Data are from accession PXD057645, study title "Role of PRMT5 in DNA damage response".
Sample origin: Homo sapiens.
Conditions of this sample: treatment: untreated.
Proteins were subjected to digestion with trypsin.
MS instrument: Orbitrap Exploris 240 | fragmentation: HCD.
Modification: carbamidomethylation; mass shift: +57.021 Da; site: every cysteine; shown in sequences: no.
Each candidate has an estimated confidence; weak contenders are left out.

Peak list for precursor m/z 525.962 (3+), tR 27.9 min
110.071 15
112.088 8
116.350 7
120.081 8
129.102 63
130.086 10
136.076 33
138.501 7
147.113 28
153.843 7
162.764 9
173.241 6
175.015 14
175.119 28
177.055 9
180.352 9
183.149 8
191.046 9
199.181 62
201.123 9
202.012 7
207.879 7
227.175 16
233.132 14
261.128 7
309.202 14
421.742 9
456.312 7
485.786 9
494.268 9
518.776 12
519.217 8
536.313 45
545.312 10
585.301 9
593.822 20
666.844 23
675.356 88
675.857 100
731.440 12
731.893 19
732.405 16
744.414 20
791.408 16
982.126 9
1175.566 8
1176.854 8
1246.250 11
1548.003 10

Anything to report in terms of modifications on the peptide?
None.

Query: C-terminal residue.
That is arginine (R).

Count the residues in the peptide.
13 amino acid residues.

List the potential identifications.
LIYDTKGRFAVHR
Match probability: 0.99
Runners-up: n/a

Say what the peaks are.
y11 2+ M+1 = 675.857, y11 2+ = 675.356, a2 = 199.181, y9 2+ = 536.313, immonium Y = 136.076, y1 = 175.119, y11-NH3 2+ = 666.844, y10 2+ = 593.822, y12 2+ = 731.893, b2 = 227.175, immonium H = 110.071, y4-NH3 2+ = 233.132, y10-NH3 2+ = 585.301, y7 2+ = 421.742, y8 2+ = 485.786, immonium R-NH3 = 112.088, immonium F = 120.081

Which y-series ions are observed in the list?
y1, y7, y8, y9, y10, y11 and y12.

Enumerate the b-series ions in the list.
b2.

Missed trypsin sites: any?
Total missed: 2 (after K6 and R8).